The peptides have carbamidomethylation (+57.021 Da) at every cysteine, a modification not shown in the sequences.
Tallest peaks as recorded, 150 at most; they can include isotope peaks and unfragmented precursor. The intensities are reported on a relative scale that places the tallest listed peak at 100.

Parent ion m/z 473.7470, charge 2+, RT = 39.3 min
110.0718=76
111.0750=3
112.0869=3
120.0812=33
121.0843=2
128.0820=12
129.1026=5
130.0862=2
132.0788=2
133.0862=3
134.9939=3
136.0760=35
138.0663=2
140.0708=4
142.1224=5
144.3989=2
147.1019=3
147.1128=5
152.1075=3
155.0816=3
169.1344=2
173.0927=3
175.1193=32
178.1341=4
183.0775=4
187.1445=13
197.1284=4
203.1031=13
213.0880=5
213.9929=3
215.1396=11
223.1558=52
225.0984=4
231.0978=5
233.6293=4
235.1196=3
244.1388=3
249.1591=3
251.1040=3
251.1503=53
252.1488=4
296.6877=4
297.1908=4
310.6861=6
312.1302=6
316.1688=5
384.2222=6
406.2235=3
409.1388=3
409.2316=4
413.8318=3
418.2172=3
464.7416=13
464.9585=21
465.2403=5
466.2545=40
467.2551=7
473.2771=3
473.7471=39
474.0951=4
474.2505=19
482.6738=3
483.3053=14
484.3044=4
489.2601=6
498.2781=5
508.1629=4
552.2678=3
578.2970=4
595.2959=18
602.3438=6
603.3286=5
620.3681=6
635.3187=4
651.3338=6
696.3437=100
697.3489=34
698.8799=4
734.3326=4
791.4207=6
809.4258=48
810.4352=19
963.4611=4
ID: HLTEGPHR
ID confidence: 0.99
Other possibilities: none
Modified residues: none
Formula: C40H63N15O12
Monoisotopic mass: 945.4781 Da
Bond coverage: 7 of 7
Source protein: Tudor-interacting repair regulator protein (NUDT16L1, Q9BRJ7)
Location: 100-107
Protein's organism: Homo sapiens
Neutral mass: 945.479 Da
Residues whose order the peaks leave open: none
Fragment matches: [(110.0718, "immonium H"), (111.0750, "immonium H M+1"), (112.0869, "immonium R-NH3"), (155.0816, "internal GP"), (175.1193, "y(1)"), (187.1445, "internal LT-CO"), (197.1284, "internal LT-H2O"), (203.1031, "internal TE-CO"), (213.0880, "internal TE-H2O"), (215.1396, "internal LT"), (223.1558, "a(2)"), (231.0978, "internal TE"), (233.6293, "y(4)²⁺"), (235.1196, "internal PH"), (251.1503, "b(2)"), (409.2316, "y(3)"), (464.7416, "parent-H2O²⁺"), (465.2403, "parent-H2O²⁺ M+1"), (466.2545, "y(4)"), (467.2551, "y(4) M+1"), (473.7471, "parent²⁺"), (474.2505, "parent²⁺ M+1"), (595.2959, "y(5)"), (635.3187, "b(6)"), (696.3437, "y(6)"), (697.3489, "y(6) M+1"), (791.4207, "y(7)-H2O"), (809.4258, "y(7)"), (810.4352, "y(7) M+1")]

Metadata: The sample was obtained from Homo sapiens. The data were collected using HCD fragmentation.